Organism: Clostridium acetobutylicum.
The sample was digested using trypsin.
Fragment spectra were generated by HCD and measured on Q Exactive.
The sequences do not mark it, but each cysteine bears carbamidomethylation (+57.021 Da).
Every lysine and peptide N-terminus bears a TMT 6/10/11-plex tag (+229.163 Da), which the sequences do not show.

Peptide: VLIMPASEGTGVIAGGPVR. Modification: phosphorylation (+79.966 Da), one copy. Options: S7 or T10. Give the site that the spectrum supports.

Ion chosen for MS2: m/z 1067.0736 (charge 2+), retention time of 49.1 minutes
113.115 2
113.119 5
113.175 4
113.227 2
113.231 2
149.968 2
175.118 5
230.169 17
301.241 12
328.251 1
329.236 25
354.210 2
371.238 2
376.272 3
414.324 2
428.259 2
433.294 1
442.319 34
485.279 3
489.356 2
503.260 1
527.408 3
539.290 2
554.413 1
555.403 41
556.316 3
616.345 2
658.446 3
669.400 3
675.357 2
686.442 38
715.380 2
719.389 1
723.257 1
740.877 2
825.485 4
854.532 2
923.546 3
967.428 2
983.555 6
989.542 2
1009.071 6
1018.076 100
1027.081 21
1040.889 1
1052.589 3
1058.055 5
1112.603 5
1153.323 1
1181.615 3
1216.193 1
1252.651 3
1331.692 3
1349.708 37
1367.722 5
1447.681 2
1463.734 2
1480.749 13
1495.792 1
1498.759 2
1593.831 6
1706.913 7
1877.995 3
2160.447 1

Checked against y(11) at 983.555 and y(12) at 1112.603: S7 fits, no fit for T10. The modification resides on S7; written in full, VLIMPAS[Phospho]EGTGVIAGGPVR.

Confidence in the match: confident, 99%
Fragment assignments: 175.12 = y(1); 371.24 = y(3); 428.26 = y(4); 485.28 = y(5); 556.32 = y(6); 669.40 = y(7); 825.49 = y(9); 983.56 = y(11); 1112.60 = y(12); 1447.68 = y(15); 329.24 = b(1); 442.32 = b(2); 555.40 = b(3); 686.44 = b(4); 854.53 = b(6); 354.21 = y(3)-17; 539.29 = y(6)-17; 1181.62 = y(13)-98; 1252.65 = y(14)-98; 1349.71 = y(15)-98; 675.36 = y(15)-98^2; 1480.75 = y(16)-98; 740.88 = y(16)-98^2; 1593.83 = y(17)-98; 1706.91 = y(18)-98; 923.55 = b(7)-98; 1052.59 = b(8)-98; 301.24 = a(1); 414.32 = a(2); 527.41 = a(3); 658.45 = a(4); 1018.08 = precursor-98^2; 1058.06 = precursor-18^2; 230.17 = tag ion